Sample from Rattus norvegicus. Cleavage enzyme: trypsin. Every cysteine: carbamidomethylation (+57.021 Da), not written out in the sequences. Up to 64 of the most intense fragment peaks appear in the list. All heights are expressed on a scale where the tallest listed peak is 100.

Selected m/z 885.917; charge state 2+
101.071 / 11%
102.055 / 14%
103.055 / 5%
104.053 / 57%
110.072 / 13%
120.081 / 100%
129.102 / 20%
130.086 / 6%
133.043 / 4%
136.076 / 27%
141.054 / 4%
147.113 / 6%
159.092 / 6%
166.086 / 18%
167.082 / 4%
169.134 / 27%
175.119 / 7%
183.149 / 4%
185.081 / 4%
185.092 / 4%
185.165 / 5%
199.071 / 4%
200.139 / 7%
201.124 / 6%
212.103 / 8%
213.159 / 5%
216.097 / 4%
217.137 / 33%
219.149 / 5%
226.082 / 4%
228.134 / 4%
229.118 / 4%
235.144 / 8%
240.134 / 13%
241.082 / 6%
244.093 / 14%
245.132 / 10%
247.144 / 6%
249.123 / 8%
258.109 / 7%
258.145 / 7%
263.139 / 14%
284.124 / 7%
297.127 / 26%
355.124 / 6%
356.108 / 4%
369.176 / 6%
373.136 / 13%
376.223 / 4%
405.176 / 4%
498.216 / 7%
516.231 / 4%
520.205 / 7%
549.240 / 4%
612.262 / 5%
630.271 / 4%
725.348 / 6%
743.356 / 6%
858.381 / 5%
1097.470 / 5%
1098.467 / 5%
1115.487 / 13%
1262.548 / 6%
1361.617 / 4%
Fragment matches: 101.071 imm. Q; 102.055 a1; 104.053 imm. M; 120.081 imm. F; 166.086 y1; 185.165 VL-28 internal; 200.139 NI-28 internal; 201.124 ID-28 internal; 213.159 VL internal; 216.097 EN-28 internal; 217.137 LM-28 internal; 219.149 FV-28 internal; 226.082 EN-18 internal; 228.134 NI internal; 229.118 ID internal; 240.134 b2-18; 244.093 EN internal; 245.132 LM internal; 247.144 FV internal; 258.109 QE internal; 258.145 b2; 297.127 y2; 355.124 EEN-18 internal; 369.176 b3-18; 373.136 EEN internal; 405.176 QEF internal; 498.216 b4-18; 516.231 b4; 520.205 DQEF internal; 549.240 b9-18^2+; 612.262 b5-18; 630.271 b5; 725.348 b6-18; 743.356 b6; 858.381 b7; 1097.470 b9-18; 1098.467 b9-17; 1115.487 b9; 1262.548 b10; 1361.617 b11
Sequences that fit:
- EKEENIDQEFVLMF - near certain, 99%
Formula: C79H119N17O27S; Matched intensity: 70%; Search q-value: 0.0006; Protein: Ceruloplasmin (Cp, P13635); Location: 207-220; Protein's organism: Rattus norvegicus; Neutral mass: 1769.819 Da; Peptide ends: one end was not made by the enzyme